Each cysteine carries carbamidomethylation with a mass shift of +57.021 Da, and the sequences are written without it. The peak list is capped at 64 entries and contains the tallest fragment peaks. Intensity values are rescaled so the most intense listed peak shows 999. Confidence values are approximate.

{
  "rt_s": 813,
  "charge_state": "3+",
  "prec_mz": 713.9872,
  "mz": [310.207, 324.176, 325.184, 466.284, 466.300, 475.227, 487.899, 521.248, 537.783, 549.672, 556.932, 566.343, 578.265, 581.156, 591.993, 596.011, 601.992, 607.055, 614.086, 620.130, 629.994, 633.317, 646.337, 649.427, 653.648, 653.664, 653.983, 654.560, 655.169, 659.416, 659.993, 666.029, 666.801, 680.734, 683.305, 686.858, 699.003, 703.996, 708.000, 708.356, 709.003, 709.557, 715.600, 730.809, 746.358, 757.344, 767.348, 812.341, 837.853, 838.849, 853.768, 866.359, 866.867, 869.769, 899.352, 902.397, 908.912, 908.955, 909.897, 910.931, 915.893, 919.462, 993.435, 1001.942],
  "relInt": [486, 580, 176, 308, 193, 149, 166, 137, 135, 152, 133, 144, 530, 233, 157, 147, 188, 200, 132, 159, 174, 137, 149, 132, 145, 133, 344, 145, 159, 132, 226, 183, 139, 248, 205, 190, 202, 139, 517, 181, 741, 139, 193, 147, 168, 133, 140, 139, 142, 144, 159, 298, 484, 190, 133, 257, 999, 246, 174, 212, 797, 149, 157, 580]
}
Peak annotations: [(466.284, "y4"), (908.912, "y17(2+)"), (1001.942, "y18(2+) +W"), (683.305, "b6"), (812.341, "b7 +E"), (730.809, "b13(2+)"), (837.853, "b15(2+) +VD"), (866.359, "b16(2+) +G"), (915.893, "b17(2+) +V"), (993.435, "y18-NH3(2+)"), (708.000, "precursor-H2O(3+)"), (866.867, "b16(2+)+i")]
Match: HWGSTNEHGSEHTVDGVKY
P(correct): 0.90
Modifications: none | Calculated mass: 2138.9406 Da | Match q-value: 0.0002 | Protein match: Carbonic anhydrase 1 (CA1, P00915) | Position in protein: 97-115 | Organism: Homo sapiens | Stretches of unproven order: G3-N6, H8-T13, V14-D15, K18-Y19

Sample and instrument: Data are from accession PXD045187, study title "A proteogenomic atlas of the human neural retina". The material is from Homo sapiens. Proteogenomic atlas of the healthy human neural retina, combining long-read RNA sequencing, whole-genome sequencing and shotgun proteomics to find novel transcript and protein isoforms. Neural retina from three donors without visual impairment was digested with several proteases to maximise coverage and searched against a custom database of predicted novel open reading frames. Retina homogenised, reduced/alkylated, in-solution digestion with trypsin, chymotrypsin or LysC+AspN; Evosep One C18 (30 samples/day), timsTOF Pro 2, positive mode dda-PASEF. Protease used: chymotrypsin. MS instrument: timsTOF Pro 2.